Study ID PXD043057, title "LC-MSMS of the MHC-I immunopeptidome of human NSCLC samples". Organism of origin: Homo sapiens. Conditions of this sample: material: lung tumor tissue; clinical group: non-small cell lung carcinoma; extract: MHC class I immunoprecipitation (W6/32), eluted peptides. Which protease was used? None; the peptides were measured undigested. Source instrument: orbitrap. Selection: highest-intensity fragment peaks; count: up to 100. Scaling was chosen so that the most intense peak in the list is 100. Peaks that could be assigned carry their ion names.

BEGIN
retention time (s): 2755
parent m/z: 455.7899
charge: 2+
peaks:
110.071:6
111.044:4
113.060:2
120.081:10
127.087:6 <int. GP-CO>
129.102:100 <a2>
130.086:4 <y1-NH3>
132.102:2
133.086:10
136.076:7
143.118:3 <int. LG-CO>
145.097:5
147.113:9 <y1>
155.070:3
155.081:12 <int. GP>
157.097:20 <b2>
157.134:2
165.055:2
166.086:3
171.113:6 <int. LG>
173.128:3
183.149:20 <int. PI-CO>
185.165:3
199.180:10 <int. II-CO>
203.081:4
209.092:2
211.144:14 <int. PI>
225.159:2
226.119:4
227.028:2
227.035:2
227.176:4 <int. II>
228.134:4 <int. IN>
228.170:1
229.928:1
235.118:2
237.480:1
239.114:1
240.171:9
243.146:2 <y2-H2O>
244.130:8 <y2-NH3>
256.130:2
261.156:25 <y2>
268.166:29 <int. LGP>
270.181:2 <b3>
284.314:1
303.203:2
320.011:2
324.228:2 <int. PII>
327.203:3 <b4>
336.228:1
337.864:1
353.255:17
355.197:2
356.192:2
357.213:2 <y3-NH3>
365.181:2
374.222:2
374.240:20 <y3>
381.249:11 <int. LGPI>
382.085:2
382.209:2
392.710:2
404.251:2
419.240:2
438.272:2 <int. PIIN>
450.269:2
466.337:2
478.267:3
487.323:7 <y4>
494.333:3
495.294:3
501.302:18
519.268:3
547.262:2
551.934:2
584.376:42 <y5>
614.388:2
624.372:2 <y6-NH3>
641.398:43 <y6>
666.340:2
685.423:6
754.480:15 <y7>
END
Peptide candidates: {"GVLGPIINK": "99%"}
Modifications: none; Calculated mass: 909.5648 Da; Precursor error: +0.5 ppm; Cleavages seen: 7 of 8; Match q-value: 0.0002; Neutral mass: 909.565 Da; Order not shown by the fragments: G1-V2